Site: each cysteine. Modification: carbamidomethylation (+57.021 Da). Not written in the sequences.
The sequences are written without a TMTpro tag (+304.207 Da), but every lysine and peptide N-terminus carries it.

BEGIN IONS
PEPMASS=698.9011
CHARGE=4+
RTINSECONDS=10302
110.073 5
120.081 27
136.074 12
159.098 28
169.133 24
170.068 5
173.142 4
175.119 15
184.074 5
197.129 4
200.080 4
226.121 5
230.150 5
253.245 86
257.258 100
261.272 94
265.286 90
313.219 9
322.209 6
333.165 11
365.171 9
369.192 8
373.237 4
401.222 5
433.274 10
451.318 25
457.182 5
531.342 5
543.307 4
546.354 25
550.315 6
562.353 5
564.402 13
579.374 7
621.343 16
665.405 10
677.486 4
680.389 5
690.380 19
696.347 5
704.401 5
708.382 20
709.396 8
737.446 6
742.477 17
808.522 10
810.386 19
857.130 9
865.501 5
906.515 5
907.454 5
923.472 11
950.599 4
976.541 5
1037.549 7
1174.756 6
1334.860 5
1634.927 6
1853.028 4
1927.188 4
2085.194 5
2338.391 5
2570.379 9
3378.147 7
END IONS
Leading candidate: QIPVVGSVLNWFSPVQASQK [90%]
Formula: C117[13C]14H208N28[15N]4O34
Monoisotopic mass: 2791.5882 Da
Precursor error: -4.6 ppm
Matched intensity: 14%
Bonds covered: 8 of 19
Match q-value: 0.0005
Precursor neutral mass: 2791.575 Da
Stretches of unproven order: P3-V4, G6-V15, A17-S18
Peak identities: 451.318: y(1), 579.374: y(2), 737.446: y(4), 865.501: y(5), 976.541: y(15)++, 433.274: b(1), 546.354: b(2), 742.477: b(4), 562.353: y(2)-NH3, 120.081: imm(F)

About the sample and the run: Sample species: Cricetulus griseus. Conditions of this sample: run type: fraction series; strain: CHO-K1 GS; material: cells; extract: tryptic peptides, high pH reversed-phase fraction; fraction: fraction 4. Enzyme used for proteolysis: trypsin. Note that the instrument was timsTOF Pro.